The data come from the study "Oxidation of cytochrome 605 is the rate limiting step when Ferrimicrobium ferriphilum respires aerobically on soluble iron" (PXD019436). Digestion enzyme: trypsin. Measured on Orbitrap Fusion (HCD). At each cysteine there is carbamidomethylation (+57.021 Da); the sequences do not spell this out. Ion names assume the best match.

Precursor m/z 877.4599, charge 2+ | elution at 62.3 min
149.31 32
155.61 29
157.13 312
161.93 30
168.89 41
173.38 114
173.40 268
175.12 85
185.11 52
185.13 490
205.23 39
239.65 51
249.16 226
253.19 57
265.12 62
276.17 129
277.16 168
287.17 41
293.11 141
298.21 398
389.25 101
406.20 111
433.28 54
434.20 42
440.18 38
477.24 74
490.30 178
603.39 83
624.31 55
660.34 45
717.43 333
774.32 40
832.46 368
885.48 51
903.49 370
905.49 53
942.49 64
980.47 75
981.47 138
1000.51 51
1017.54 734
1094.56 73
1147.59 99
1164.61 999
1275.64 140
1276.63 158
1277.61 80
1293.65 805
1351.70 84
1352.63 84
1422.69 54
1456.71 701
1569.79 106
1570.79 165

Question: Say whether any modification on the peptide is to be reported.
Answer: Modifications to report: none.

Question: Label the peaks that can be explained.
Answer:
m/z 175.12: y1
m/z 276.17: y2
m/z 389.25: y3
m/z 490.30: y4
m/z 603.39: y5
m/z 717.43: y6
m/z 832.46: y7
m/z 903.49: y8
m/z 1017.54: y9
m/z 1164.61: y10
m/z 1293.65: y11
m/z 1456.71: y12
m/z 1569.79: y13
m/z 185.13: b2
m/z 298.21: b3
m/z 885.48: y8-H2O
m/z 1000.51: y9-NH3
m/z 1147.59: y10-NH3
m/z 1275.64: y11-H2O
m/z 1276.63: y11-NH3
m/z 157.13: a2
m/z 249.16: internal-LY-CO
m/z 265.12: internal-YE-CO
m/z 277.16: internal-LY
m/z 293.11: internal-YE
m/z 406.20: internal-LYE
m/z 440.18: internal-YEF
m/z 1570.79: y13 13C

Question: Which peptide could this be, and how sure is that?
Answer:
- AILYEFNADNLTLTR (confidence 99%)